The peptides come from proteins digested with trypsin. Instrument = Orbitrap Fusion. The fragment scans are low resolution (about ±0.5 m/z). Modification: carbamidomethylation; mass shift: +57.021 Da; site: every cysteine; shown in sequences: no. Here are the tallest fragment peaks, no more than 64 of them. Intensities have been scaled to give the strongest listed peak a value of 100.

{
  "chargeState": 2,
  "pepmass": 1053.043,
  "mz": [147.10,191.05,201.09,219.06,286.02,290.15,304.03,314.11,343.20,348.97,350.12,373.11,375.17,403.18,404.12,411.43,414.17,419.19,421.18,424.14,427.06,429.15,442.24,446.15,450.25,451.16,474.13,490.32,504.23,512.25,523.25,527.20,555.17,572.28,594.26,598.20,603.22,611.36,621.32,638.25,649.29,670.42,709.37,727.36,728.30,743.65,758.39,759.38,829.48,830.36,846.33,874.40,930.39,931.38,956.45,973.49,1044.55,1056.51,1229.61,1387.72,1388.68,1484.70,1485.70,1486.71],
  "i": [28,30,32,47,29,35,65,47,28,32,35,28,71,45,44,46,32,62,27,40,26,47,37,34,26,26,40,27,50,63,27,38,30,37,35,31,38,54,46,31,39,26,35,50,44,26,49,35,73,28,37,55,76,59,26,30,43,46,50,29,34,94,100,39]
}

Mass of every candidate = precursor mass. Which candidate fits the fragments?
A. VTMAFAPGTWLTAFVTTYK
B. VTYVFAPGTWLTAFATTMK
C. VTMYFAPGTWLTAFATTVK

Candidate A, VTMAFAPGTWLTAFVTTYK. Matched b and y fragment ions: 13 for A, 2 for B and 2 for C.

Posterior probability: 0.99
Fragment assignments: 147.10 = y1+; 201.09 = b2+; 304.03 = a3+; 314.11 = b3-H2O+; 375.17 = a4+; 403.18 = b4+; 512.25 = y4+; 603.22 = b6-H2O+; 611.36 = y5+; 621.32 = b6+; 758.39 = y6+; 829.48 = y7+; 830.36 = y7+ M+1; 930.39 = y8+; 1229.61 = y10+; 1387.72 = y12+; 1484.70 = y13+; 1485.70 = y13+ M+1